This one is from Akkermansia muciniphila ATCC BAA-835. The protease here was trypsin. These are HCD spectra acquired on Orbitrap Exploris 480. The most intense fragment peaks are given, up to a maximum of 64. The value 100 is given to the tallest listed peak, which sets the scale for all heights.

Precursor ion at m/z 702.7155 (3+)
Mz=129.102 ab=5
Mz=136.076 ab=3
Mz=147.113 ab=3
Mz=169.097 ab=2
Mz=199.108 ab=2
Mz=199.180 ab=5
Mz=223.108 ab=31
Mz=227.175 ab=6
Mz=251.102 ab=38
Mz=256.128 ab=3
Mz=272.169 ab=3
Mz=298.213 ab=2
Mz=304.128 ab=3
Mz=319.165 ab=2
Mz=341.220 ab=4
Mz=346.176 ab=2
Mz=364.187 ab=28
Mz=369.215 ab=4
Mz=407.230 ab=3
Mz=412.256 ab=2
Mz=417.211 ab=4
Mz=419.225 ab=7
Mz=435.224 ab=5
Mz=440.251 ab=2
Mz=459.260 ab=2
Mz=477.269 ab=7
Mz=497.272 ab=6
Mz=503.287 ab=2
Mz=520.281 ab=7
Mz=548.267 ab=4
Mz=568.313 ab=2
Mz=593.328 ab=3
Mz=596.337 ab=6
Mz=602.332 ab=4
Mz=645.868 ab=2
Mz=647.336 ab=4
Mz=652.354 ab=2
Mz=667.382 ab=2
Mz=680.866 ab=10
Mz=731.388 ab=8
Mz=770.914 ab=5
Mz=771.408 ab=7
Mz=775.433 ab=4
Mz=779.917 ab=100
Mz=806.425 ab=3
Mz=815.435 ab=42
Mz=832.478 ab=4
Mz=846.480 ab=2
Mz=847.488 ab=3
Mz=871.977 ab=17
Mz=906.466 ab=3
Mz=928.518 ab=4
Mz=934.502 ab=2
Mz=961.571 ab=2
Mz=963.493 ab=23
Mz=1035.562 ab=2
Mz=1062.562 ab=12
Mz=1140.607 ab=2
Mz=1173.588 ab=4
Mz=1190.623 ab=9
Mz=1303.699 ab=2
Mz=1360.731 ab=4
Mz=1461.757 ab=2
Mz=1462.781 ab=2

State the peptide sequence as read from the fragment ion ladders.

The 3+ precursor ion, m/z 702.7155, has neutral mass 2105.125 Da.

y ladder, read from the C-terminal end, beginning with water plus a proton (19.018):
y1 147.113: +128.095 = K
y(n) 419.225: +272.112 = a gap that this step does not resolve
y(n) 548.267: +129.042 = E
y(n) 647.336: +99.069 = V
y(n) 775.433: +128.097 = K
y(n) 906.466: +131.033 = M
y(n) 963.493: +57.027 = G
y(n) 1062.562: +99.069 = V
y(n) 1190.623: +128.061 = Q
y(n) 1303.699: +113.076 = L/I
y(n) 1360.731: +57.032 = G
Gap from the last y ion to MH+: 745.40 = a gap that this step does not resolve

We read the b series from the N-terminus, starting from a proton (1.007):
b2 251.102: +250.095 = a gap, perhaps C + F, or S + Y
b3 364.187: +113.085 = L/I
b4 477.269: +113.082 = L/I

Joining the ladders at b 477.269 and y 1360.731: 269.14 = a gap that this step does not resolve

From these steps alone: <250.095>LL<269.14>GLQVGMKVE<272.112>K. L stands for leucine or isoleucine, which have the same mass.

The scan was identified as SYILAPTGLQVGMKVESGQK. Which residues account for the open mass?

SY accounts for the 250.095 gap (calc. 250.095).
APT accounts for the 269.14 gap (calc. 269.138).
SGQ accounts for the 272.112 gap (calc. 272.112).
Peptide mass: 2105.119 Da (calculated).

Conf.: very strong, 99%
Ions assigned: y15 2+ (779.917), y16 2+ (815.435), b2 (251.102), a2 (223.108), b3 (364.187), y9 (963.493), y17 2+ (871.977), y10 (1062.562), y13 2+ (680.866), y11 (1190.623), y14 2+ (731.388), y4 (419.225), y15-NH3 2+ (771.408), b4 (477.269), internal PTGLQ (497.272), internal IL (227.175), internal PTGLQV (596.337), y1-H2O (129.102), y15-H2O 2+ (770.914), internal IL-CO (199.180), y18 2+ (928.518), internal PTGL (369.215), y7 (775.433), y11-NH3 (1173.588), y6 (647.336), internal LQV (341.220), y5 (548.267), y13 (1360.731), internal PTG (256.128), y8 (906.466), Imm-Y (136.076), y16-H2O 2+ (806.425), y1 (147.113), internal PT (199.108), internal AP (169.097), internal ILA (298.213), b3-H2O (346.176), b4-H2O (459.260), y12 (1303.699), y12 2+ (652.354)